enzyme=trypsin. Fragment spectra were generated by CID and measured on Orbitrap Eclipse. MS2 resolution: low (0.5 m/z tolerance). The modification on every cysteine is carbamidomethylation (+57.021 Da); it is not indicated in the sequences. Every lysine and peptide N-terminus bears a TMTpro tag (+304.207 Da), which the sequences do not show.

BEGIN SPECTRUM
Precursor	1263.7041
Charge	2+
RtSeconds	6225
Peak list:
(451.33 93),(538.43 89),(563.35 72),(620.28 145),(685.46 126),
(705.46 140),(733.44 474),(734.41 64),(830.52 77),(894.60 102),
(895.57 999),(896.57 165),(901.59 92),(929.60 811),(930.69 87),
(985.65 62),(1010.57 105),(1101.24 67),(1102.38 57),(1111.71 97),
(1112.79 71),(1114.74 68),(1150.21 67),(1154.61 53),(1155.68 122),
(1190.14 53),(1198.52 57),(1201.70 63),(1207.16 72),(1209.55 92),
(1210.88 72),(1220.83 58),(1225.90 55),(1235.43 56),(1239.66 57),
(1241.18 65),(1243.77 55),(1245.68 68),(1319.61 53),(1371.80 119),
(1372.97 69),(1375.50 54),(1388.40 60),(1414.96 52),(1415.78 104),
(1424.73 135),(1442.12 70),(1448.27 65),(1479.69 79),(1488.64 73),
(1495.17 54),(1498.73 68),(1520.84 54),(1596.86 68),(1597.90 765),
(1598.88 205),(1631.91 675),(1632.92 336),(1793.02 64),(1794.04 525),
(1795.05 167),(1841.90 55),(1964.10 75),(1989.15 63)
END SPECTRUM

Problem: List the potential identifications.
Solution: EEGLPVPELFTDPLFSK - near certain, 99%

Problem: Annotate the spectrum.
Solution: y5 = 895.57; b6 = 929.60; y11 = 1597.90; b12 = 1631.91; y13 = 1794.04; b4 = 733.44; b12 iso1 = 1632.92; y11 iso1 = 1598.88; y13 iso1 = 1795.05; y5 iso1 = 896.57; b3 = 620.28; a4 = 705.46; y3 = 685.46; b8 = 1155.68; y9 = 1371.80; y6 = 1010.57; b10 = 1415.78; y7 = 1111.71; y1 = 451.33; a6 = 901.59; y2 = 538.43; b6 iso1 = 930.69; b5 = 830.52; y15 = 1964.10; b2 = 563.35; y7 iso1 = 1112.79; y9 iso1 = 1372.97; b11-H2O = 1498.73; b4 iso1 = 734.41; b15 = 1989.15; b14 = 1841.90